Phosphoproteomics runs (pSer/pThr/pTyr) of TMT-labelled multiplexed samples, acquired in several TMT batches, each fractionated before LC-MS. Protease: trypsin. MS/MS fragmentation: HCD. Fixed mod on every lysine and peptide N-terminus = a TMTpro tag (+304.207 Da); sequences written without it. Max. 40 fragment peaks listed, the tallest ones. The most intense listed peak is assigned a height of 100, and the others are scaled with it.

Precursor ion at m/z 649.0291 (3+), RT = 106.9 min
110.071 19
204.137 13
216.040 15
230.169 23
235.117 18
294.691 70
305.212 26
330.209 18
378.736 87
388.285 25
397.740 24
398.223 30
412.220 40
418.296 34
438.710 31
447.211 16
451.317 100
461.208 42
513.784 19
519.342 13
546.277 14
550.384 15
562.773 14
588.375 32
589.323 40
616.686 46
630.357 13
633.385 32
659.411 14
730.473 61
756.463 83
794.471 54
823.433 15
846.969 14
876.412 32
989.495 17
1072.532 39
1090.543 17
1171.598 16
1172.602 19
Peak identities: {"451.32": "y1 +K", "588.38": "y2 +H", "294.69": "y2^2+", "659.41": "y3 +A", "330.21": "y3^2+", "756.46": "y4 +P", "378.74": "y4^2+", "418.30": "b1 +I", "519.34": "b2 +T", "633.39": "b3 +N", "876.41": "b4 +Y[Phospho]", "989.50": "b5 +L", "1090.54": "b6 +T", "1072.53": "b6-18", "1171.60": "b7-18", "110.07": "H immonium", "216.04": "Y(ph) immonium", "305.21": "intact tag", "1172.60": "b7-18 isotope"}
First choice: ITNY[Phospho]LTVPAHK
Confidence: 99%
Close rivals: none in contention
Chemical formula: C74[13C]14H144N17[15N]4O25P; Error: -3.9 ppm; Bond coverage: 10 of 10; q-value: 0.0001; Neutral mass: 1944.065 Da